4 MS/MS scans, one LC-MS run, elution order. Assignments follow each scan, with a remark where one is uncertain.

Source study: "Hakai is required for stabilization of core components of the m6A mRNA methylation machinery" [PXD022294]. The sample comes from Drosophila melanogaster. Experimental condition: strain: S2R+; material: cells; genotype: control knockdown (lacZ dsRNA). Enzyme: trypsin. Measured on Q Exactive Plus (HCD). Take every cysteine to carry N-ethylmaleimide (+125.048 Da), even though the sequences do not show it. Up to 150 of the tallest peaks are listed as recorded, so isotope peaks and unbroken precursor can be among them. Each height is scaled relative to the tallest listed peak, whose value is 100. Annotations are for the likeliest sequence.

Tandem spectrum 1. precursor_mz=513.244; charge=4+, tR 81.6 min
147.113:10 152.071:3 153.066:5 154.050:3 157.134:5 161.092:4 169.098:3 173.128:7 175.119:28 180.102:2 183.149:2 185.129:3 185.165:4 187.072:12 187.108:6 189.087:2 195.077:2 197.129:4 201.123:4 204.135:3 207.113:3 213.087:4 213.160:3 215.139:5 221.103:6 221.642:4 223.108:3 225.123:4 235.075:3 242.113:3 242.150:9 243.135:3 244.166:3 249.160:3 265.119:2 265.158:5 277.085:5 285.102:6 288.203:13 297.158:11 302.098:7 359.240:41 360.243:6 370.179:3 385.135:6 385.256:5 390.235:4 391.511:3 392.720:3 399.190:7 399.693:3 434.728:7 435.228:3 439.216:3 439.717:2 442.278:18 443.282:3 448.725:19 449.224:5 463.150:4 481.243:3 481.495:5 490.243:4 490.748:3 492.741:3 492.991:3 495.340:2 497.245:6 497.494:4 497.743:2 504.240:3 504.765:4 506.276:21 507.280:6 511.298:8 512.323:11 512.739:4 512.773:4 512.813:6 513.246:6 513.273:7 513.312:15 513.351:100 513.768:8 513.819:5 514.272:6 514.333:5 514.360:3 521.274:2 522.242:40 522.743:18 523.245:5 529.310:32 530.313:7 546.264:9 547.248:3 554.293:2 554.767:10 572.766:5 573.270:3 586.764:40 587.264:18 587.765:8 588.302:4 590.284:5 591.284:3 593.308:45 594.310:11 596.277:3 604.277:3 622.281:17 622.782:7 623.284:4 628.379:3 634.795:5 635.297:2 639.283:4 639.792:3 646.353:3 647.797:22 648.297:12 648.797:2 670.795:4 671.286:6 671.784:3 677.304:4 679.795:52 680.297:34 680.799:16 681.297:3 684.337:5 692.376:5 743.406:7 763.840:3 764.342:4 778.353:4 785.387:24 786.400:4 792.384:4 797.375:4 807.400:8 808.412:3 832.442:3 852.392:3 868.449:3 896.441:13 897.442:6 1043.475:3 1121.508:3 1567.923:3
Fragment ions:
679.795: b11^2+
593.308: y5
359.240: y3
586.764: b9^2+
522.242: b8^2+
680.297: b11^2+ iso1
529.310: y5-CH4SO
175.119: y1
506.276: y4
587.264: b9^2+ iso1
522.743: b8^2+ iso1
442.278: y4-CH4SO
622.281: b10^2+
680.799: b11^2+ iso2
288.203: y2
187.072: int(AD)
594.310: y5 iso1
297.158: y5^2+
546.264: y14^3+
807.400: y7
587.765: b9^2+ iso2
530.313: y5-CH4SO iso1
622.782: b10^2+ iso1
743.406: y7-CH4SO
513.246: precursor^4+
497.245: precursor-CH4SO^4+
360.243: y3 iso1
671.286: b11-NH3^2+
507.280: y4 iso1
187.108: int(VS)
157.134: int(AI-CO)
692.376: y6
523.245: b8^2+ iso2
265.158: y5-CH4SO^2+
623.284: b10^2+ iso2
764.342: b13-H2O^2+ iso1
670.795: b11-H2O^2+
497.494: precursor-CH4SO^4+ iso1
671.784: b11-NH3^2+ iso1
504.240: y9^2+
628.379: y6-CH4SO
443.282: y4-CH4SO iso1
681.297: b11^2+ iso3
1043.475: b8
763.840: b13-H2O^2+
235.075: int(SM(+15.99))
185.129: int(AI)
391.511: b9^3+
1121.508: y10-NH3
169.098: int(VS-H2O)
497.743: precursor-CH4SO^4+ iso2
Candidate sequences:
  M(+31.99)HLRENVMEADVSM(+15.99)AIR, uncertain
  MHLRENVM(+31.99)EADVSM(+15.99)AIR, uncertain
The site of the modification is ambiguous.
Protein: DNA replication licensing factor Mcm2 (Mcm2, P49735)
Species: Drosophila melanogaster

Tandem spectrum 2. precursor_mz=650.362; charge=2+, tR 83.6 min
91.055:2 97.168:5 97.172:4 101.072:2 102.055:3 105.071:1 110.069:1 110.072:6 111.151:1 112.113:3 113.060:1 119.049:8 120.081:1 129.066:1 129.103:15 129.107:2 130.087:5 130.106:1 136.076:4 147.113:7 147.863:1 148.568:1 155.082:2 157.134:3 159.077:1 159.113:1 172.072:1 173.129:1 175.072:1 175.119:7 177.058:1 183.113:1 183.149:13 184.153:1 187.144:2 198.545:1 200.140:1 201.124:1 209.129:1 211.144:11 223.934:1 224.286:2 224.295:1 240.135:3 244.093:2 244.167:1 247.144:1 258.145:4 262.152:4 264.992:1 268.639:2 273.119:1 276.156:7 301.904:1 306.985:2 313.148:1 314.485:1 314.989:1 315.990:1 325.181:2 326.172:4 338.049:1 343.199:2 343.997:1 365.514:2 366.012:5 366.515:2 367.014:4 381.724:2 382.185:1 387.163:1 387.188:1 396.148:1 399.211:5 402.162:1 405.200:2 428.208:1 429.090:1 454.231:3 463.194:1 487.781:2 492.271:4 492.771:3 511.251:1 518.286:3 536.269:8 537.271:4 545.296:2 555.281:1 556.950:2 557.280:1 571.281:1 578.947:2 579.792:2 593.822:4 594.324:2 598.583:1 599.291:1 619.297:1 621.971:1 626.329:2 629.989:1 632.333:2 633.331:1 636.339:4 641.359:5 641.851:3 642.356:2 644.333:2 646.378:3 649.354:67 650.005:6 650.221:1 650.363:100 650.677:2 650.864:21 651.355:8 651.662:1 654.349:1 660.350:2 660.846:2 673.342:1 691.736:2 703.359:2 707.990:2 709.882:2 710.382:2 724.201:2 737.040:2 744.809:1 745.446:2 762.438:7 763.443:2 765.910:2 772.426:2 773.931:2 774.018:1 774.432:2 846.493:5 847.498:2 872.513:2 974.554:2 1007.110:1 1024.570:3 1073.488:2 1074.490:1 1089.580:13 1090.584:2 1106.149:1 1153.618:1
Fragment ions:
650.363: precursor^2+
650.864: precursor^2+ iso1
129.103: y1-H2O
1089.580: y9
183.149: a2
211.144: b2
276.156: y2
147.113: y1
641.359: precursor-H2O^2+
846.493: y7
130.087: y1-NH3
258.145: y2-H2O
326.172: b3
636.339: b6-H2O
518.286: y4
454.231: b4
646.378: y5
1024.570: b9
641.851: precursor-NH3^2+
112.113: a1
102.055: immonium E
1090.584: y9 iso1
405.200: y3
101.072: immonium Q
642.356: precursor-NH3^2+ iso1
974.554: y8
745.446: y6
545.296: y9^2+
487.781: y8^2+
847.498: y7 iso1
387.188: y3-H2O
1153.618: b10
555.281: b5
654.349: b6
184.153: a2 iso1
130.106: y1-H2O iso1
Candidate sequences:
  (+26.02)-LADQTVKIEEK, uncertain

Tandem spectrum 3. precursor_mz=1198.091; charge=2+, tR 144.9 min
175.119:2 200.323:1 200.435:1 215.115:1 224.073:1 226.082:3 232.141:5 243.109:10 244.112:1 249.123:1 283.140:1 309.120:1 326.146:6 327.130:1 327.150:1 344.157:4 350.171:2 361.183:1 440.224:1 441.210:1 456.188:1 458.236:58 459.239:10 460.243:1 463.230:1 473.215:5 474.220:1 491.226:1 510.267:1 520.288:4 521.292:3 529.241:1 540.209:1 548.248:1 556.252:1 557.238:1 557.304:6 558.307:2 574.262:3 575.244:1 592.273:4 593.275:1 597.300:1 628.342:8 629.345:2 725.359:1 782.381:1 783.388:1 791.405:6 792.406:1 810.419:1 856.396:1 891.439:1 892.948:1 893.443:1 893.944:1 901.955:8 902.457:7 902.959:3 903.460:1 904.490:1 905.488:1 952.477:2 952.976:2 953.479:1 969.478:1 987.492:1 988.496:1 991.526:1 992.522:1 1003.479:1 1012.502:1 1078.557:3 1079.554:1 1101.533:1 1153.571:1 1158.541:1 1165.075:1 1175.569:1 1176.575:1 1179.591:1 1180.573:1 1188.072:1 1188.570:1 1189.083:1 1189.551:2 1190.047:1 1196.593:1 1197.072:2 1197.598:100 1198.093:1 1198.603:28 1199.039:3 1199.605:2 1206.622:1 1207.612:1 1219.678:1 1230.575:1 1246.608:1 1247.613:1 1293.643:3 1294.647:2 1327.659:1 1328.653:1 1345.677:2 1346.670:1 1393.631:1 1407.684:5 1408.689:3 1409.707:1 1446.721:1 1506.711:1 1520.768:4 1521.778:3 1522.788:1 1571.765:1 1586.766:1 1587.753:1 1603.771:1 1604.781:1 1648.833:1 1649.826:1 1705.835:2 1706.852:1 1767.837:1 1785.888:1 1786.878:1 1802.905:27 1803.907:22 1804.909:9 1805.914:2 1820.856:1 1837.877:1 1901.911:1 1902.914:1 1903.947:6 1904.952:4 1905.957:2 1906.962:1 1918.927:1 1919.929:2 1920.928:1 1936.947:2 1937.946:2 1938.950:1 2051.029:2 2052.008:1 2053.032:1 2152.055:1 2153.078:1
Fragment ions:
458.236: y4
1802.905: y17
1803.907: y17 iso1
243.109: b2
459.239: y4 iso1
1804.909: y17 iso2
901.955: y17^2+
628.342: y6
902.457: y17^2+ iso1
557.304: y5
791.405: y7
1903.947: y18
326.146: b3-H2O
473.215: b4-H2O
232.141: y2
1407.684: y13
1904.952: y18 iso1
1520.768: y14
592.273: b5
344.157: b3
902.959: y17^2+ iso2
574.262: b5-H2O
1293.643: y12
1408.689: y13 iso1
1521.778: y14 iso1
1078.557: y10
226.082: b2-NH3
1805.914: y17 iso3
952.477: y18^2+
1936.947: b18
629.345: y6 iso1
952.976: y18^2+ iso1
2051.029: y19
1937.946: b18 iso1
1919.929: b18-NH3
175.119: y1
558.307: y5 iso1
1294.647: y12 iso1
350.171: int(TFT)
1905.957: y18 iso2
283.140: int(PGQ)
1079.554: y10 iso1
792.406: y7 iso1
1918.927: b18-H2O
904.490: y8
1938.950: b18 iso2
575.244: b5-NH3
991.526: y9
327.130: b3-NH3
1206.622: y11
510.267: int(PGQLN)
1920.928: b18-NH3 iso1
1785.888: y17-NH3
893.944: y17-NH3^2+ iso1
953.479: y18^2+ iso2
593.275: b5 iso1
491.226: b4
1786.878: y17-NH3 iso1
893.443: y17-NH3^2+
987.492: b9
244.112: b2 iso1
1188.570: b11
460.243: y4 iso2
2152.055: y20
249.123: int(TF)
1648.833: y15
969.478: b9-H2O
440.224: y4-H2O
992.522: y9 iso1
1101.533: b10
327.150: b3-H2O iso1
1820.856: b17-NH3
903.460: y17^2+ iso3
441.210: y4-NH3
856.396: b8-H2O
988.496: b9 iso1
463.230: a4
892.948: y17-H2O^2+
1522.788: y14 iso2
1837.877: b17
1906.962: y18 iso3
474.220: b4-H2O iso1
1604.781: b15 iso1
1603.771: b15
597.300: int(PGQLNS)
215.115: a2
1649.826: y15 iso1
905.488: y8 iso1
361.183: y3
Candidate sequences:
  NQTFTPGQLNSQSSLYAVPEGR selected as M+1, secure
Formula: C103H160N30O36
Cleavages seen: 19 of 21
Protein: Hermes, isoform A (hrm, Q7JWI7)
Species: Drosophila melanogaster

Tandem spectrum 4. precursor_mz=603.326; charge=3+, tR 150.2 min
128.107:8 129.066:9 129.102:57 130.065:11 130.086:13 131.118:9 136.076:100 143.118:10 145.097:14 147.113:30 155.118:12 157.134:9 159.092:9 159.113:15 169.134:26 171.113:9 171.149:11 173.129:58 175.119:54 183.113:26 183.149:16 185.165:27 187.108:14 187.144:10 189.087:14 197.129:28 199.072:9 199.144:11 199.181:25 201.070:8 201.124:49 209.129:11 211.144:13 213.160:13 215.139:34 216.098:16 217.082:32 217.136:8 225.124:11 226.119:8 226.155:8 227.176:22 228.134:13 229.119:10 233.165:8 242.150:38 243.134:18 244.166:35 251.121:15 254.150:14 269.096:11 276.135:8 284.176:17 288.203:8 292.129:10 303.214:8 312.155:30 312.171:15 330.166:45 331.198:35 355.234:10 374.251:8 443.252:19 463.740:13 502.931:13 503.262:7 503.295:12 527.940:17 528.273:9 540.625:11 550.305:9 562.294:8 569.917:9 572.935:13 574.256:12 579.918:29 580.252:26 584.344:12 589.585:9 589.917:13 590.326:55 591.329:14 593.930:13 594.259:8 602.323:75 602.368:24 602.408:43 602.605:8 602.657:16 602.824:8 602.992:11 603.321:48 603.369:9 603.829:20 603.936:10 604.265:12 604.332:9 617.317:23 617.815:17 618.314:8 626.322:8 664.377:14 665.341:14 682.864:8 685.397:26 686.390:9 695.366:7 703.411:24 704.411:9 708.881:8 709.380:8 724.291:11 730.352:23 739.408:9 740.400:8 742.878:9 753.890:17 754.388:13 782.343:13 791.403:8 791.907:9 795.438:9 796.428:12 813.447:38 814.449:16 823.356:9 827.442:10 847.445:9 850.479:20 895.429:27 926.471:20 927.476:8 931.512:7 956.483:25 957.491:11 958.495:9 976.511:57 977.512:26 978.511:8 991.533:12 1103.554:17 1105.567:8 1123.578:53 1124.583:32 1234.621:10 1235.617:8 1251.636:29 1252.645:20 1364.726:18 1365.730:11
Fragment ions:
136.076: immonium Y
590.326: y5
175.119: y1
330.166: int(LSE)
312.155: int(LSE-H2O)
685.397: y6-H2O
956.483: b9
703.411: y6
850.479: y7
1103.554: b10
753.890: y13^2+
602.657: precursor^3+
159.113: a2
664.377: b7
187.108: b2
591.329: y5 iso1
502.931: y13^3+
754.388: y13^2+ iso1
228.134: int(GGL)
503.295: y4
602.992: precursor^3+ iso1
540.625: y14^3+
957.491: b9 iso1
827.442: b8
704.411: y6 iso1
958.495: b9 iso2
686.390: y6-NH3
374.251: y3
303.214: y2
503.262: y13^3+ iso1
Candidate sequences:
  SVIHGGLYEFLSEAKR selected as M+2, secure
Formula: C82H128N22O24
Cleavages seen: 11 of 15